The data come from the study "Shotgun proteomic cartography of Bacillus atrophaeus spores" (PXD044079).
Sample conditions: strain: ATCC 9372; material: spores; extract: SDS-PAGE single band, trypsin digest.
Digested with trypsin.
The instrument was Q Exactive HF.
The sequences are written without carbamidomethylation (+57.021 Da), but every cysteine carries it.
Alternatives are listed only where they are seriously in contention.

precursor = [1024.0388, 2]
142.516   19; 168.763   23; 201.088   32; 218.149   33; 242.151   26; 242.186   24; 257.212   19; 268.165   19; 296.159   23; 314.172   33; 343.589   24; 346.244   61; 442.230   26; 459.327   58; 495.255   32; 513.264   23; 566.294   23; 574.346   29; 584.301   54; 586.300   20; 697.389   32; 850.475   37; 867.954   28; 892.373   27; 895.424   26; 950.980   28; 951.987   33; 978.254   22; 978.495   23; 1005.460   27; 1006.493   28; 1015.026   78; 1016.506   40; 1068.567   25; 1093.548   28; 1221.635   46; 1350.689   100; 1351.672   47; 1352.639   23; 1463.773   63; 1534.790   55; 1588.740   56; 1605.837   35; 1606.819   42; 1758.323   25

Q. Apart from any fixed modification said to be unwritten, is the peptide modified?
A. No, none.

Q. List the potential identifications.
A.
1. EALQAAIEKNEFEDIKAK (99%)

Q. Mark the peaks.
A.
ion	m/z
y11	1350.69
prec-18^2+	1015.03
y12	1463.77
y3	346.24
y4	459.33
b14	1588.74
y13	1534.79
b6	584.30
y10	1221.64
y7	850.48
y14	1605.84
b3	314.17
y2	218.15
b5-18	495.26
b7	697.39
b2	201.09
y5	574.35
b17^2+	950.98
y9	1093.55
internal-LQ	242.15
b4	442.23
b10	1068.57
internal-IK	242.19
b6-18	566.29
b5	513.26
b3-18	296.16